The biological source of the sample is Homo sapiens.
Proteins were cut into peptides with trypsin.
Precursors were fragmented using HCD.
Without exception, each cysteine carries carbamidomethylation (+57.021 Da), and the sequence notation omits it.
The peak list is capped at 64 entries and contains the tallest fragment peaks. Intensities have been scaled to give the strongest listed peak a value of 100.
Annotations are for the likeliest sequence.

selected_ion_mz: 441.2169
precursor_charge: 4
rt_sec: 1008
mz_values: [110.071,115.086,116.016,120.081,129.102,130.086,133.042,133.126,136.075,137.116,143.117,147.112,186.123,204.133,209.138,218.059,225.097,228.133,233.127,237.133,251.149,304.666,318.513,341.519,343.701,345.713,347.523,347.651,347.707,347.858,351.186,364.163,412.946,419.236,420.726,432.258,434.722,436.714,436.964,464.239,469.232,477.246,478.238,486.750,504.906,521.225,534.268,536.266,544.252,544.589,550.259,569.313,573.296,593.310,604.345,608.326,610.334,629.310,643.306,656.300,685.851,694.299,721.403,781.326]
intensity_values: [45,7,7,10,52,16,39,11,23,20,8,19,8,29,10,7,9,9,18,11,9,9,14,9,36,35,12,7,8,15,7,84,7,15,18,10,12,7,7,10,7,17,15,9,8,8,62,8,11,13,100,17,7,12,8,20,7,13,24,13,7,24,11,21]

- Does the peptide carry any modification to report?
  No, nothing to report.

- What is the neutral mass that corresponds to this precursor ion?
  Using (m/z − 1.00728) × 4, the mass is 1760.838 Da.

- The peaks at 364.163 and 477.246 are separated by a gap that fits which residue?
  That is a gap of 113.083, so it matches leucine or isoleucine (L/I) (residue mass 113.084).

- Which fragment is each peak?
  147.11 y1 +K; 204.13 y2 +G; 364.16 y3 +C; 477.25 y4 +I; 534.27 y5 +G; 694.30 y6 +C; 347.65 y6^2+; 781.33 y7 +S; 521.23 y9^2+ +PY; 550.26 y14^3+; 412.95 y14^4+; 251.15 b2 +IH; 593.31 b5 +RGE; 721.40 b6 +K; 643.31 b11^2+; 129.10 y1-H2O; 130.09 y1-NH3; 186.12 y2-H2O; 436.71 p-H2O^4+; 436.96 p-NH3^4+; 218.06 int CG; 351.19 int HRG; 110.07 imm H; 133.04 imm C(cam); 136.08 imm Y

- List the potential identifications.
  IHRGEKPYSCGICGK - 99%